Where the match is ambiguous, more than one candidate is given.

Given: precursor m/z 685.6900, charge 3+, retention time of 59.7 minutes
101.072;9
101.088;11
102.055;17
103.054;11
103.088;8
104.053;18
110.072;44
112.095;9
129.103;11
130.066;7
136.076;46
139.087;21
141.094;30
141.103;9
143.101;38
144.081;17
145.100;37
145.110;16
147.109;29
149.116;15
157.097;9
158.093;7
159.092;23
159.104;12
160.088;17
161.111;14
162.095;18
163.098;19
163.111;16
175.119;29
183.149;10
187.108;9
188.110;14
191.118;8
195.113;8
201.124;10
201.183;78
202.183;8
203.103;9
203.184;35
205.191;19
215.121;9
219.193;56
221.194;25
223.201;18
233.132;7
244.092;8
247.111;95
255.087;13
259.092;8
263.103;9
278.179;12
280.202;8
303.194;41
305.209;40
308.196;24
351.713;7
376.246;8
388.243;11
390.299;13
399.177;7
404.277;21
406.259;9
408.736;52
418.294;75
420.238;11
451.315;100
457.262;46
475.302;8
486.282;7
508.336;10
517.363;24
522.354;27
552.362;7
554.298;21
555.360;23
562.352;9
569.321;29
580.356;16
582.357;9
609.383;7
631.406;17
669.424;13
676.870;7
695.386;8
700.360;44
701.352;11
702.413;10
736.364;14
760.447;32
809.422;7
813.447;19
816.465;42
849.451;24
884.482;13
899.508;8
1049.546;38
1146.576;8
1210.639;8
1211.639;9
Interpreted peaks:
| m/z | ion |
|---|---|
| 451.32 | y1 +K(itraq8) |
| 580.36 | y2 +E |
| 695.39 | y3 +D |
| 809.42 | y4 +N |
| 406.26 | b1 +(itraq8)-T |
| 569.32 | b2 +Y |
| 700.36 | b3 +M |
| 813.45 | b4 +L |
| 884.48 | b5 +A |
| 1146.58 | b7 +FD |
| 562.35 | y2-H2O |
| 102.06 | imm. E |
| 104.05 | imm. M |
| 136.08 | imm. Y |
| 305.21 | tag ion |
Best candidate: (itraq8)-TYMLAFDVNDEK(itraq8) via the M+1 peak
Match confidence: likely
Runners-up: (itraq8)-TYMLAFDVN(deam)DEK(itraq8), unlikely
Source protein: Alpha-1-acid glycoprotein 1 (ORM1, P02763) | Position in protein: 127-138 | Observed mass: 2054.048 Da (M+1 peak)

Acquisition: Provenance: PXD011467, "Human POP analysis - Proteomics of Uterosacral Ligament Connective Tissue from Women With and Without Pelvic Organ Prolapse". Organism: Homo sapiens. Experimental condition: material: uterosacral ligament connective tissue. The digestion used trypsin. Acquired on Q Exactive.